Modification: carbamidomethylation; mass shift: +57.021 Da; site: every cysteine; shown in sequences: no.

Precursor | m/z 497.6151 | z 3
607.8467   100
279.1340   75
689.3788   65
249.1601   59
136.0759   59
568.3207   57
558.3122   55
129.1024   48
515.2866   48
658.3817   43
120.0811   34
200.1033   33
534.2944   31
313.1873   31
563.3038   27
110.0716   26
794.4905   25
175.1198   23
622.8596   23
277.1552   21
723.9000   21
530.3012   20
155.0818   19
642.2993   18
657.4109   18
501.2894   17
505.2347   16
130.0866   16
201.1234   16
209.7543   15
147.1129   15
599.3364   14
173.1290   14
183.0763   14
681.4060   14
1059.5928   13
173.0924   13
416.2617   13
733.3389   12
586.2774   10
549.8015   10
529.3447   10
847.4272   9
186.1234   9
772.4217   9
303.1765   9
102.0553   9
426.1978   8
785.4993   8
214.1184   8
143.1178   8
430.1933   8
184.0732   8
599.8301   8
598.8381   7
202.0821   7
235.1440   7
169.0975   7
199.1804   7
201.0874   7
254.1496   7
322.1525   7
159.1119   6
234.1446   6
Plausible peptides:
  LYVNSEKQLIQR - 99%
PTMs: none; Formula: C66H111N19O20; Theoretical neutral mass: 1489.8253 Da; Matched intensity: 37%; Cleavages seen: 10 of 11; Protein match: GTPase-activating protein and VPS9 domain-containing protein 1 (GAPVD1, Q14C86); Protein positions: 18-29; Organism: Homo sapiens; Precursor neutral mass: 1489.823 Da; Order not shown by the fragments: S5-E6
Peak assignments:
607.8467   100 (y(10)++)
279.1340   75 (unknown)
689.3788   65 (y(11)++)
249.1601   59 (a(2))
136.0759   59 (imm(Y))
568.3207   57 (unknown)
558.3122   55 (y(9)++)
129.1024   48 (unknown)
515.2866   48 (unknown)
658.3817   43 (unknown)
120.0811   34 (unknown)
200.1033   33 (unknown)
534.2944   31 (unknown)
313.1873   31 (unknown)
563.3038   27 (unknown)
110.0716   26 (unknown)
794.4905   25 (unknown)
175.1198   23 (y(1))
622.8596   23 (unknown)
277.1552   21 (b(2))
723.9000   21 (unknown)
530.3012   20 (unknown)
155.0818   19 (unknown)
642.2993   18 (unknown)
657.4109   18 (y(5))
501.2894   17 (y(8)++)
505.2347   16 (unknown)
130.0866   16 (unknown)
201.1234   16 (unknown)
209.7543   15 (unknown)
147.1129   15 (unknown)
599.3364   14 (y(10)-NH3++)
173.1290   14 (unknown)
183.0763   14 (unknown)
681.4060   14 (unknown)
1059.5928   13 (unknown)
173.0924   13 (unknown)
416.2617   13 (y(3))
733.3389   12 (unknown)
586.2774   10 (unknown)
549.8015   10 (y(9)-NH3++)
529.3447   10 (y(4))
847.4272   9 (unknown)
186.1234   9 (unknown)
772.4217   9 (unknown)
303.1765   9 (y(2))
102.0553   9 (imm(E))
426.1978   8 (unknown)
785.4993   8 (y(6))
214.1184   8 (unknown)
143.1178   8 (unknown)
430.1933   8 (int VNSE)
184.0732   8 (unknown)
599.8301   8 (unknown)
598.8381   7 (y(10)-H2O++)
202.0821   7 (unknown)
235.1440   7 (unknown)
169.0975   7 (unknown)
199.1804   7 (unknown)
201.0874   7 (unknown)
254.1496   7 (unknown)
322.1525   7 (unknown)
159.1119   6 (unknown)
234.1446   6 (unknown)

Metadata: Sample: Homo sapiens. The protein sample was treated with trypsin for digestion. The data were collected using HCD fragmentation.